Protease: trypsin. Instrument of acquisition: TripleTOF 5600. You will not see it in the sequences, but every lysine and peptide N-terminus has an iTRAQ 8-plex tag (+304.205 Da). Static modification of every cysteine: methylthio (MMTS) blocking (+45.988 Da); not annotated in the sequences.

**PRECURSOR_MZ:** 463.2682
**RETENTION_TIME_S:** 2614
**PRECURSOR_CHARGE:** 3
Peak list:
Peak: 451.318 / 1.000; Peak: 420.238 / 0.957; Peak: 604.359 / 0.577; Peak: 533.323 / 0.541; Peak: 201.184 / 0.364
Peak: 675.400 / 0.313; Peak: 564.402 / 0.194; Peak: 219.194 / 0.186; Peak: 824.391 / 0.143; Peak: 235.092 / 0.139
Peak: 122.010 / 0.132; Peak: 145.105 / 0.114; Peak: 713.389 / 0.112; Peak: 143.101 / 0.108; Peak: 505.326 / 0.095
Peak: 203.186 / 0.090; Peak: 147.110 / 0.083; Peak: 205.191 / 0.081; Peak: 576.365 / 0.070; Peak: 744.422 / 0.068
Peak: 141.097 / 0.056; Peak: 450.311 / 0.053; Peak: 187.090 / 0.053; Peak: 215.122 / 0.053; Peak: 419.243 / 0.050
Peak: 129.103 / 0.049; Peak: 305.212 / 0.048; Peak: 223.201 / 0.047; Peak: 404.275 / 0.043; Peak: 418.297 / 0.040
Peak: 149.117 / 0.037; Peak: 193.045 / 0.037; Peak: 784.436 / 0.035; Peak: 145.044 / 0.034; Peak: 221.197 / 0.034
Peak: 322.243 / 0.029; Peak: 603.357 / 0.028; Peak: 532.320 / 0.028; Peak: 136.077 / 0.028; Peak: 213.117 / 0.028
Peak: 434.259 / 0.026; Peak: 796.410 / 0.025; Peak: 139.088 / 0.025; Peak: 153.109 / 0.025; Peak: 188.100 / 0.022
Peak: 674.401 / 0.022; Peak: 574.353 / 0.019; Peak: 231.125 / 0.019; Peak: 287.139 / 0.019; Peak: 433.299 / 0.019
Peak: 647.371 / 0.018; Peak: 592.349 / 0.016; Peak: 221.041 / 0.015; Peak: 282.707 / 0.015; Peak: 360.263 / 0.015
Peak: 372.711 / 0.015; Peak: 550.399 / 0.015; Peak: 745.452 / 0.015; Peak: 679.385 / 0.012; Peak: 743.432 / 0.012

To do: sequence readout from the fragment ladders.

The precursor is at m/z 463.2682, its charge is 3+, and its neutral mass is 1386.783 Da.

From a start of water plus a proton (19.018), the y ions read from the C-terminal end:
y1 451.318: +432.300 = K(+304.21)
y2 564.402: +113.084 = L/I
y3 713.389: +148.987 = C(+45.99)
y4 784.436: +71.047 = A
Difference between MH+ and the last y ion: 603.35 = perhaps L/I + W, after taking off the terminal +304.21 (order unknown)

Starting from a proton (1.007), the b series reads from the N-terminus:
b1 420.238: +419.231 = D with the terminal +304.21
b2 533.323: +113.085 = L/I
b3 604.359: +71.036 = A
b4 675.400: +71.041 = A
b5 824.391: +148.991 = C(+45.99)
Interval from the last b ion to the full peptide (MH+ less H2O): 545.39 = perhaps K(+304.21) + L/I (order unknown)

Peptide match DLAACIK; calc. mass 1386.782 Da. Caveat: nothing in these steps tells L from I.

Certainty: confident, 99%
Peak labels:
y1: 451.318
b1: 420.238
b3: 604.359
b2: 533.323
b4: 675.400
y2: 564.402
b5: 824.391
y3: 713.389
a2: 505.326
a3: 576.365
cleaved tag: 305.212
internal-AC-CO: 193.045
y4: 784.436
internal-AC: 221.041
y2²⁺: 282.707